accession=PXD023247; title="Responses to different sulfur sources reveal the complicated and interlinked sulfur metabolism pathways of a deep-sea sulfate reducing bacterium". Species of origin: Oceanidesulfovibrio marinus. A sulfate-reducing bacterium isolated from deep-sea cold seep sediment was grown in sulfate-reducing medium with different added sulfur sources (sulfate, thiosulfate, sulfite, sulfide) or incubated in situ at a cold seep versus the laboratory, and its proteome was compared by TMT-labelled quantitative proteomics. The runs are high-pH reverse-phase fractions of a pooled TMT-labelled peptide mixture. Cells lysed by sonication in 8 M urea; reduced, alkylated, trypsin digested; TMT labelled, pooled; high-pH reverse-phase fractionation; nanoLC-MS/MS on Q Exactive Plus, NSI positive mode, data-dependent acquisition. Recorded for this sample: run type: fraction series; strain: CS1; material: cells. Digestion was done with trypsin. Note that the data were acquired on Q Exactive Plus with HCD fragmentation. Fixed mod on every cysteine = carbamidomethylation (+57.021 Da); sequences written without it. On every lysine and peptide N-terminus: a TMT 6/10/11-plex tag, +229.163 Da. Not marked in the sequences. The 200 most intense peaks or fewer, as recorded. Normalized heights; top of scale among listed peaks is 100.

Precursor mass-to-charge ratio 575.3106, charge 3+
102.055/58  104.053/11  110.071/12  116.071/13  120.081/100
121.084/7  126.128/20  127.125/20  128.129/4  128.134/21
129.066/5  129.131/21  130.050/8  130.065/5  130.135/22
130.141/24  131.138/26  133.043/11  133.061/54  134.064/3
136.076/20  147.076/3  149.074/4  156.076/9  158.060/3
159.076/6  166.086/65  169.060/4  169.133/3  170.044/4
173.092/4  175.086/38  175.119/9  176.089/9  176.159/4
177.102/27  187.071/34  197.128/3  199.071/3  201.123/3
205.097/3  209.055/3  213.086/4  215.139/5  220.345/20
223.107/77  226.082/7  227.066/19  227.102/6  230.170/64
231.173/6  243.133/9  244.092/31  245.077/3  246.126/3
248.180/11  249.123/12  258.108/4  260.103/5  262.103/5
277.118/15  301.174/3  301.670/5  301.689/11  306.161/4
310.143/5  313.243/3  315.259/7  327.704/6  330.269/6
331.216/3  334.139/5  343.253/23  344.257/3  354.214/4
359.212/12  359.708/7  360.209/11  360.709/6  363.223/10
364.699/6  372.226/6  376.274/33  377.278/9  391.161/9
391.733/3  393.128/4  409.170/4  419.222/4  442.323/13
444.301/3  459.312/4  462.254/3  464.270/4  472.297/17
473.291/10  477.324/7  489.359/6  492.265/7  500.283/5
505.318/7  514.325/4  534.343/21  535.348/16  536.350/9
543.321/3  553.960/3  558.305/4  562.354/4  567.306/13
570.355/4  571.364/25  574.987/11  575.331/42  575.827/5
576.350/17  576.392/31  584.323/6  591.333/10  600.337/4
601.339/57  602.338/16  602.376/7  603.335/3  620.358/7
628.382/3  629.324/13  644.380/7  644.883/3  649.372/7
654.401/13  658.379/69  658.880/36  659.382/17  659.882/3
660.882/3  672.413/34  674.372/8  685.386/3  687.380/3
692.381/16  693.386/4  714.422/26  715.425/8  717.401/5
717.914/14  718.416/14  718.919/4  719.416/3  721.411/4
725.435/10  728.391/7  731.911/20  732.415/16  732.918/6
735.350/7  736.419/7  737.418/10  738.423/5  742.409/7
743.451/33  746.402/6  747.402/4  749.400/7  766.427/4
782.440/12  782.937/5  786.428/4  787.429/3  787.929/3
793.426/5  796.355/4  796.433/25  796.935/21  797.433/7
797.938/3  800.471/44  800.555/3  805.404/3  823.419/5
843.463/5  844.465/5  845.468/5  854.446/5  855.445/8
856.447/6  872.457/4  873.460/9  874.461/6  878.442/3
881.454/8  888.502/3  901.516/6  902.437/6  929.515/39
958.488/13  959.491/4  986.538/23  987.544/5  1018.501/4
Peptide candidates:
#1 EIELEDKFEN, probability 0.99
PTMs: only the fixed ones; Chemical formula: C71[13C]8H124N14[15N]2O26; Monoisotopic mass: 1722.9082 Da; Mass error: +1.0 ppm; Intensity explained: 39%; Backbone bonds with an ion: 9 of 9; Observed mass: 1722.910 Da; Order not shown by the fragments: none
Peak assignments:
120.08: F immonium
658.38: b7^2
230.17: cleaved tag
102.06: E immonium
601.34: b3
133.06: y1
658.88: b7^2 13C
244.09: y2-H2O
714.42: b4
131.14: reporter
796.43: b9^2
130.14: reporter
130.14: reporter
129.13: reporter
796.94: b9^2 13C
128.13: reporter
127.13: reporter
126.13: reporter
731.91: b8^2
472.30: b2
659.38: b7^2 13C2
602.34: b3 13C
732.42: b8^2 13C
958.49: b6
359.21: b1
391.16: y3-H2O
715.43: b4 13C
881.45: y5
749.40: y4-NH3
649.37: b7-H2O^2
620.36: int DKF
797.43: b9^2 13C2
121.08: F immonium 13C
732.92: b8^2 13C2
231.17: cleaved tag 13C
843.46: b5
844.47: b5 13C
845.47: b5 13C2
262.10: y2
959.49: b6 13C
409.17: y3
766.43: y4
128.13: reporter
797.94: b9^2 13C3
659.88: b7^2 13C3
245.08: y2-NH3
331.22: a1
134.06: y1 13C
444.30: a2